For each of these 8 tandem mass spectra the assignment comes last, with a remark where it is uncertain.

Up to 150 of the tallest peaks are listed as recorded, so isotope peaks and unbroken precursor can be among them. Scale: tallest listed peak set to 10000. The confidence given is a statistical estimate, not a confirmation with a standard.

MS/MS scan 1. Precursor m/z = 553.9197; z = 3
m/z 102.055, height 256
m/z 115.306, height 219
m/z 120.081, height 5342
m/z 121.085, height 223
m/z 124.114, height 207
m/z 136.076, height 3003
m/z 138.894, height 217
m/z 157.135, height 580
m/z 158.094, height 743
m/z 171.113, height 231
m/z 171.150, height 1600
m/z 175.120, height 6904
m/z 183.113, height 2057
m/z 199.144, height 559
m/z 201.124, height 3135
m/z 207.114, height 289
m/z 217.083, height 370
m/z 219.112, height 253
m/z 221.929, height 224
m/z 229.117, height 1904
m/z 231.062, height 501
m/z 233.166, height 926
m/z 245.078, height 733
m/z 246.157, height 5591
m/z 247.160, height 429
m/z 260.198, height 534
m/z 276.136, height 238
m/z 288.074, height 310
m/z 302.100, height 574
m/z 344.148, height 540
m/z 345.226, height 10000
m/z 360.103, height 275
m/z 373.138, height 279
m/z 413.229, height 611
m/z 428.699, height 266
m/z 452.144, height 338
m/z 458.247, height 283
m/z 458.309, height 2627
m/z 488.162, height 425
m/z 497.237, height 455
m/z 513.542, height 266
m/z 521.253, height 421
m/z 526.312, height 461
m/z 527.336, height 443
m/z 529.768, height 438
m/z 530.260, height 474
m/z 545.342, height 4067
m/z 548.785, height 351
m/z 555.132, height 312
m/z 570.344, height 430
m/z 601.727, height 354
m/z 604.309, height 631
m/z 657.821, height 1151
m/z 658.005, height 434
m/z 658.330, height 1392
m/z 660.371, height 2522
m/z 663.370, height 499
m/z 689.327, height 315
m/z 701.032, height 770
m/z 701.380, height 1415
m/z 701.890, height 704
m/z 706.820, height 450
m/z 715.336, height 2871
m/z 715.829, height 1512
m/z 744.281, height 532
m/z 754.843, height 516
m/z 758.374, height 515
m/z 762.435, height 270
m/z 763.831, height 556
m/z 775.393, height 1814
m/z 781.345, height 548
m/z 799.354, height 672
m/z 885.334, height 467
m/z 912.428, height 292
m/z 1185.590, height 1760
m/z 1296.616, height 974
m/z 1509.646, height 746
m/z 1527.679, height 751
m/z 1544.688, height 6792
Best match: LDDEGAFIDDSIVAR, carrying an aluminium ion in place of three protons (+23.958 Da) at an undetermined site
Match confidence: 0.90
Could also be: -
Assignments:
* 102.055 = imm(E)
* 120.081 = imm(F)
* 121.085 = imm(F) isotope
* 158.094 = y1-NH3
* 171.113 = VA internal
* 175.120 = y1
* 201.124 = a2
* 217.083 = DE-CO internal
* 219.112 = AF internal
* 229.117 = b2
* 231.062 = DD internal
* 245.078 = DE internal
* 246.157 = y2
* 247.160 = y2 isotope
* 276.136 = GAF internal
* 302.100 = DEG internal
* 344.148 = b3
* 345.226 = y3
* 360.103 = DDE internal
* 373.138 = DEGA internal
* 458.309 = y4
* 521.253 = y9-H2O++
* 527.336 = y5-H2O
* 530.260 = y9++
* 545.342 = y5
* 660.371 = y6
* 781.345 = y7-H2O
* 799.354 = y7

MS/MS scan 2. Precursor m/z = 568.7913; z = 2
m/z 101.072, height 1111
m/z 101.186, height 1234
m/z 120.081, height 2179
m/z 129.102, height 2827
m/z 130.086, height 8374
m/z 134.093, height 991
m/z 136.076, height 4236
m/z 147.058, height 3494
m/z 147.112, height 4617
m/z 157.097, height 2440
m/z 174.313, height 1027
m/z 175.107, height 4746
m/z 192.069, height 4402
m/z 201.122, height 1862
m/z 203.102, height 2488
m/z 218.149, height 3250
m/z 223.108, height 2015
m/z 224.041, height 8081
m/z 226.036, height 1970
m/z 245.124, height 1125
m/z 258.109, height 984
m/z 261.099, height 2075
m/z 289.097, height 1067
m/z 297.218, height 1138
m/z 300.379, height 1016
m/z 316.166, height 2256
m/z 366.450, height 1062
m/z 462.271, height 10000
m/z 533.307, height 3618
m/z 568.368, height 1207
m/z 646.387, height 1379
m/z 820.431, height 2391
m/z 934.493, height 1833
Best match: TTNC[+71.0371]LAPFAK
Match confidence: 0.90
Could also be: -
Assignments:
* 120.081 = imm(F)
* 129.102 = y1-H2O
* 130.086 = y1-NH3
* 147.112 = y1
* 175.107 = a2
* 201.122 = y2-NH3
* 203.102 = b2
* 218.149 = y2
* 261.099 = NC[+71.0371]-CO internal
* 289.097 = NC[+71.0371] internal
* 316.166 = APF internal
* 462.271 = y4
* 533.307 = y5
* 646.387 = y6
* 820.431 = y7

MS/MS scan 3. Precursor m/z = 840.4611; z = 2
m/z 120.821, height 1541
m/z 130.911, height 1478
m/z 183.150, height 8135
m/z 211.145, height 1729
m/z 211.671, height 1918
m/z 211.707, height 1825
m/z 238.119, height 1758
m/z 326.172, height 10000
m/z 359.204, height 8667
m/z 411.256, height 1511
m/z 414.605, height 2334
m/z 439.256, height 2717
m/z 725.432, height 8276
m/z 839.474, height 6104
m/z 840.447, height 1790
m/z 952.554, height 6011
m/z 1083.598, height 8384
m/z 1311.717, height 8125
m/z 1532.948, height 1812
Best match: GTPIDIMLNPLGVPSR
Match confidence: 0.90
Could also be: -
Precursor error: +0.0 ppm
Cleavage: one end was not made by the enzyme
Stretches of unproven order: G1-I4, D5-I6, L8-N9, P10-V13, P14-R16
Assignments:
* 183.150 = PI-CO internal
* 211.145 = PI internal
* 238.119 = b3-H2O
* 326.172 = PID internal
* 359.204 = y3
* 439.256 = PIDI internal
* 725.432 = y7
* 952.554 = y9
* 1083.598 = y10
* 1311.717 = y12

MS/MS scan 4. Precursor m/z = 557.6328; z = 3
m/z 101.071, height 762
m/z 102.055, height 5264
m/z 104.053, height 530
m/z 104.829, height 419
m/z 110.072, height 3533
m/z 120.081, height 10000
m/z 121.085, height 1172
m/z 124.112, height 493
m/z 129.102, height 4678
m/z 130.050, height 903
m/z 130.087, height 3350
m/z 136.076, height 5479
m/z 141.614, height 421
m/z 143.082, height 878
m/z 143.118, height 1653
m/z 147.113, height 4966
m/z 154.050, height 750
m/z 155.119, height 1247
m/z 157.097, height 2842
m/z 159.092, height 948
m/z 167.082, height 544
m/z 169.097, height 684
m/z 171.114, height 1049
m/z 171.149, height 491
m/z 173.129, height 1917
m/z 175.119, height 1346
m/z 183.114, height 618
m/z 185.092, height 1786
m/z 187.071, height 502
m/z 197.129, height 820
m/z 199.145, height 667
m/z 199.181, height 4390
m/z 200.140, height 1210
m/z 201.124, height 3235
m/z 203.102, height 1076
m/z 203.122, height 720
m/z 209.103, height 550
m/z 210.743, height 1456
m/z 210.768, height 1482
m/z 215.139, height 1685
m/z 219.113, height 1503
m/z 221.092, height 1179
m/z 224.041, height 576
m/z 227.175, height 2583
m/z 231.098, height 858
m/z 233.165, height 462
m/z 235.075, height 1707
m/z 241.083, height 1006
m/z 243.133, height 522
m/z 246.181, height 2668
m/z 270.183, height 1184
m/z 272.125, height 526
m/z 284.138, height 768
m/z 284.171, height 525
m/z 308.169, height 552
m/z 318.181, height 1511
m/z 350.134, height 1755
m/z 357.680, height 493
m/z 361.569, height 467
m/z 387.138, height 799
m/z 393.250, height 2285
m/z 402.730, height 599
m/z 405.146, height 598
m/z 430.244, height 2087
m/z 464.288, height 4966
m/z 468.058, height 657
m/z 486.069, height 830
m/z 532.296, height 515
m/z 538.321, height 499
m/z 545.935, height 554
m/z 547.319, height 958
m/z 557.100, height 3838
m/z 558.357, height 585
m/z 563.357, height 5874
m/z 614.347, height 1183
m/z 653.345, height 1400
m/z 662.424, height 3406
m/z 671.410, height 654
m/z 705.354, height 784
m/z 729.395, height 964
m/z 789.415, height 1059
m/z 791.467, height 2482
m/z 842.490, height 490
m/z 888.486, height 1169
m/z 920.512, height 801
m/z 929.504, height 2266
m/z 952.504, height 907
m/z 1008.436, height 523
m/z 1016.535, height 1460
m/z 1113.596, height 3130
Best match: ILSM[Oxidation]STTEEVVAFVK via the M+1 peak
Match confidence: 0.90
Could also be: -
Stretches of unproven order: S3-T7
Assignments:
* 102.055 = imm(E)
* 104.053 = imm(M)
* 120.081 = imm(F)
* 121.085 = imm(F) isotope
* 129.102 = y1-H2O
* 130.087 = y1-NH3
* 147.113 = y1
* 197.129 = y3++
* 199.181 = a2
* 227.175 = b2
* 246.181 = y2
* 270.183 = VVA internal
* 318.181 = VAF internal
* 393.250 = y3
* 464.288 = y4
* 563.357 = y5
* 662.424 = y6
* 791.467 = y7
* 920.512 = y8

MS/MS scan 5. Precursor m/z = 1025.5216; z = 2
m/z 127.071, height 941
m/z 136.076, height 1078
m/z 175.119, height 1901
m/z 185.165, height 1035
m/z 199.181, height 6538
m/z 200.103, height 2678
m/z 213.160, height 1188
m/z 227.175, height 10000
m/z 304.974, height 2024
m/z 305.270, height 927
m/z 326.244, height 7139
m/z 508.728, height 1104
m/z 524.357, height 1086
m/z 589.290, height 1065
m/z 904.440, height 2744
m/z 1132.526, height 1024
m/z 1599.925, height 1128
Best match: unassigned

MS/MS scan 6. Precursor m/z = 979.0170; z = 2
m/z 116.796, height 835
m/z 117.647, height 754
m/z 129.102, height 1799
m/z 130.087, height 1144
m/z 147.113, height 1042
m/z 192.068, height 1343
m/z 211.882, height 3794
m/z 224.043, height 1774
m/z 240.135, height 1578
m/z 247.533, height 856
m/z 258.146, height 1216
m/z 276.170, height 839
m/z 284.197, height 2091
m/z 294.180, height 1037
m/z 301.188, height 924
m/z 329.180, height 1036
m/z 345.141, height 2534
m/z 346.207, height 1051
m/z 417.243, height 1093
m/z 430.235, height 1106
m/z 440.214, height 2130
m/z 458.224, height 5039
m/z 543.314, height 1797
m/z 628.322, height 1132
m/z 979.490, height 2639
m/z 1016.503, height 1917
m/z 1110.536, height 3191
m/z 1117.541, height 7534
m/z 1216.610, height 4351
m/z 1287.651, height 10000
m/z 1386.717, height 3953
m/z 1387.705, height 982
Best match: unknown

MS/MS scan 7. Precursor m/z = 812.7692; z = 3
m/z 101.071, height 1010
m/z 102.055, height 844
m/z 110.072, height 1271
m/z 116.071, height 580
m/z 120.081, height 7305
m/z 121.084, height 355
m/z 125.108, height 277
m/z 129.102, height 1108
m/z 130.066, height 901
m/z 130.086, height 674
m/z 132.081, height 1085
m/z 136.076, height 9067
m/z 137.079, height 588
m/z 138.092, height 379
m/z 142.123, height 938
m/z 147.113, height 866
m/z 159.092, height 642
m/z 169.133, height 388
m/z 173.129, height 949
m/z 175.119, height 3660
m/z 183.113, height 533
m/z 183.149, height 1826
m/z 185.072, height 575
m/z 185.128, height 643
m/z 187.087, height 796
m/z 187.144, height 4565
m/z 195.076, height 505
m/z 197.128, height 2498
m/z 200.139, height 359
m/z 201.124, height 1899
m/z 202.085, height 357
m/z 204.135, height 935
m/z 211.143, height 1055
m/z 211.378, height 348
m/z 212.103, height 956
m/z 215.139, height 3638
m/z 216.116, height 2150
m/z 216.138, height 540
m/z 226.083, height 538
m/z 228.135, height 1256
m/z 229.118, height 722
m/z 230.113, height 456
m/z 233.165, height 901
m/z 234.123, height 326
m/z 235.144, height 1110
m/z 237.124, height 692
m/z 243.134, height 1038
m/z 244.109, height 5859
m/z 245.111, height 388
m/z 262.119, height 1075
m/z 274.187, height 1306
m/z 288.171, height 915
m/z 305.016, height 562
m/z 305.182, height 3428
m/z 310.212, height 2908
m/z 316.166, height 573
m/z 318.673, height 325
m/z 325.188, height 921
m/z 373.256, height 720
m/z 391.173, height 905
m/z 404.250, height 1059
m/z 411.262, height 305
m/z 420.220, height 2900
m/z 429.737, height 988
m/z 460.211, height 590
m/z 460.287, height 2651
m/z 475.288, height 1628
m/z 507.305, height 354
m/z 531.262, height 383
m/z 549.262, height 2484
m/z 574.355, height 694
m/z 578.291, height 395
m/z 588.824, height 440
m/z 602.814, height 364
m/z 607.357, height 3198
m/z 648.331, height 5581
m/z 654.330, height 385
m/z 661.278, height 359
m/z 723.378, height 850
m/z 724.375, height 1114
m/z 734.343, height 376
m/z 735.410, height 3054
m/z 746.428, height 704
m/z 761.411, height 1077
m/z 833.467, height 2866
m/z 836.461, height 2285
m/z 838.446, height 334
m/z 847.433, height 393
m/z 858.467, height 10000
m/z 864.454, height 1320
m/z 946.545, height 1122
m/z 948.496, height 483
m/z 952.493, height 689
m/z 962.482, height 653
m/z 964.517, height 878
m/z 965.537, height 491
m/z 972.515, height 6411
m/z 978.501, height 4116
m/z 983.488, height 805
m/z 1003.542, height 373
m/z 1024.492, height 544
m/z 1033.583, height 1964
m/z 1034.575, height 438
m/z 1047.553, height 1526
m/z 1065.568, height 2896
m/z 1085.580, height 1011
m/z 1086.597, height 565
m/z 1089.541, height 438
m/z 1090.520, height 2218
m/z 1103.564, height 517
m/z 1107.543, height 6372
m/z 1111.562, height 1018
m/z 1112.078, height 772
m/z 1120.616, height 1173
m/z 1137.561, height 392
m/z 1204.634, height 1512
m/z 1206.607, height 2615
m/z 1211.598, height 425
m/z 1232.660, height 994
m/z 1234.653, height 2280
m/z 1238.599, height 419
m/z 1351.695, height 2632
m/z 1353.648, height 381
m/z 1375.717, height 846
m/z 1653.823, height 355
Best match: ITLANNPSHLE[Methyl]FINPIVEGSTR
Match confidence: 0.90
Could also be: -
Precursor error: +2.0 ppm
Stretches of unproven order: I1-T2, L3-H9, G19-T21
Assignments:
* 102.055 = imm(E)
* 110.072 = imm(H)
* 120.081 = imm(F)
* 121.084 = imm(F) isotope
* 175.119 = y1
* 187.144 = a2
* 197.128 = b2-H2O
* 215.139 = b2
* 310.212 = b3-H2O
* 325.188 = INP internal
* 420.220 = y4
* 429.737 = y8++
* 549.262 = y5
* 578.291 = PSHLE[Methyl] internal
* 602.814 = b11++
* 648.331 = y6
* 724.375 = b13-NH3++
* 761.411 = y7
* 838.446 = b15++
* 858.467 = y8
* 948.496 = b9
* 972.515 = y9
* 1085.580 = y10
* 1111.562 = y20++
* 1204.634 = b11
* 1232.660 = y11
* 1351.695 = b12
* 1375.717 = y12

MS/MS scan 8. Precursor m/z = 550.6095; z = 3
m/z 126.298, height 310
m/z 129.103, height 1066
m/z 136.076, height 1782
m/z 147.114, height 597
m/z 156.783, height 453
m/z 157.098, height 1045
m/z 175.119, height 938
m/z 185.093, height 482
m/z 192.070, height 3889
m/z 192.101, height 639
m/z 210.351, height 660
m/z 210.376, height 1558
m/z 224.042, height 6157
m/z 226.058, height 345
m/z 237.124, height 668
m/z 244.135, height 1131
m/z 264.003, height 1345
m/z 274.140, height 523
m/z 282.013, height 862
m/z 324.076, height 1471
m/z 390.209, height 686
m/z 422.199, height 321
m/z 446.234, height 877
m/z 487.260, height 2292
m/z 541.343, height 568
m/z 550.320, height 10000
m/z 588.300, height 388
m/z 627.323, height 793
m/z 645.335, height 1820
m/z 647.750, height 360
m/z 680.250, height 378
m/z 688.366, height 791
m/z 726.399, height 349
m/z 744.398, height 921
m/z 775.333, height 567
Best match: YTGQDDIIVGTPSAGR
Match confidence: 0.50
Could also be: YSGQEDIIVGTPSAGR (confidence 0.35)
Assignments (first sequence):
* 136.076 = imm(Y)
* 175.119 = y1
* 237.124 = a2
* 244.135 = y5++
* 390.209 = y4
* 487.260 = y5
* 588.300 = y6
* 627.323 = y7-H2O
* 645.335 = y7
* 680.250 = b6
* 726.399 = y8-H2O
* 744.398 = y8
* 775.333 = b7-H2O

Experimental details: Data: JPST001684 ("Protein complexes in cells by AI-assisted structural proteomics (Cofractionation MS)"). Organism(s): Bacillus subtilis subsp. subtilis str. 168. The proteins underwent trypsin digestion. The mass spectrometer used for acquisition was Q Exactive.